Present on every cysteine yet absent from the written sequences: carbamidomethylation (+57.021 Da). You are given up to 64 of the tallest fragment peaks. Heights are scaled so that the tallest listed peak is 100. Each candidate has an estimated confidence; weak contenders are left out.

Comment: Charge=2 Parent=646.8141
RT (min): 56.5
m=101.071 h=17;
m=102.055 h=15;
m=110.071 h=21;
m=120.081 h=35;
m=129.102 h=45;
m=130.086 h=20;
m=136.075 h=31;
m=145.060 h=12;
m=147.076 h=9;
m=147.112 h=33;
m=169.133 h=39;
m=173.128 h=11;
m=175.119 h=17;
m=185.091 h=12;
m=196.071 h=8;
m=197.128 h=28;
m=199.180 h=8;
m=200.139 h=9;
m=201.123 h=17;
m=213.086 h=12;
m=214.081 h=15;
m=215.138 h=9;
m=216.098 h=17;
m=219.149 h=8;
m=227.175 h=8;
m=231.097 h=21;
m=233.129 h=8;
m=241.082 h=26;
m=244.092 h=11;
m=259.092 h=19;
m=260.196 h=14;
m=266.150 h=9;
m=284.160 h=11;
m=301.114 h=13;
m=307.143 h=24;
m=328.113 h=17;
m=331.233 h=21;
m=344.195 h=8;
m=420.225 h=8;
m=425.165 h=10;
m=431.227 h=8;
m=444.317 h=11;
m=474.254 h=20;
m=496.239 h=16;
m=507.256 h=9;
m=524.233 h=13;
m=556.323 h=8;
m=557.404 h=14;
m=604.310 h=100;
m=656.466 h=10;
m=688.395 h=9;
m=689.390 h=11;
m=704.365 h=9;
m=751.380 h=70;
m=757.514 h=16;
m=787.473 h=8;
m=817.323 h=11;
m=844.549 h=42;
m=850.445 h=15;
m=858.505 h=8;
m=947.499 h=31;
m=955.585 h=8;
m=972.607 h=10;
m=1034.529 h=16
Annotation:
| m/z | ion |
|---|---|
| 147.112 | y_1 |
| 307.143 | y_2 |
| 420.225 | y_3 |
| 507.256 | y_4 |
| 604.310 | y_5 |
| 751.380 | y_6 |
| 850.445 | y_7 |
| 947.499 | y_8 |
| 474.254 | y_8^2+ |
| 1034.529 | y_9 |
| 259.092 | b_2 |
| 129.102 | y_1-18 |
| 130.086 | y_1-17 |
| 241.082 | b_2-18 |
| 328.113 | b_3-18 |
| 425.165 | b_4-18 |
| 524.233 | b_5-18 |
| 102.055 | a_1 |
| 231.097 | a_2 |
| 169.133 | PV-28 internal |
| 173.128 | SI-28 internal |
| 185.091 | SP internal |
| 197.128 | PV internal |
| 201.123 | SI internal |
| 266.150 | SPV-18 internal |
| 284.160 | SPV internal |
| 344.195 | PVF internal |
| 431.227 | SPVF internal |
| 120.081 | immonium F |
Rank 1: EESPVFPSICK (99%)
Modified residues: only the fixed ones; Intensity explained: 60%; Backbone bonds with an ion: 9 of 10; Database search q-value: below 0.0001; Neutral mass: 1291.614 Da; Stretches of unproven order: none

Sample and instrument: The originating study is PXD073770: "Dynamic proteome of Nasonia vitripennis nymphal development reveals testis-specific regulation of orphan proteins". This one is from Nasonia vitripennis. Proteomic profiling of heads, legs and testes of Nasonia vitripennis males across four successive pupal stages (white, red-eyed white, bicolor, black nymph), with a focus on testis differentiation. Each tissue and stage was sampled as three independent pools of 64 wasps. Protease: trypsin. The instrument in this experiment was Q Exactive HF.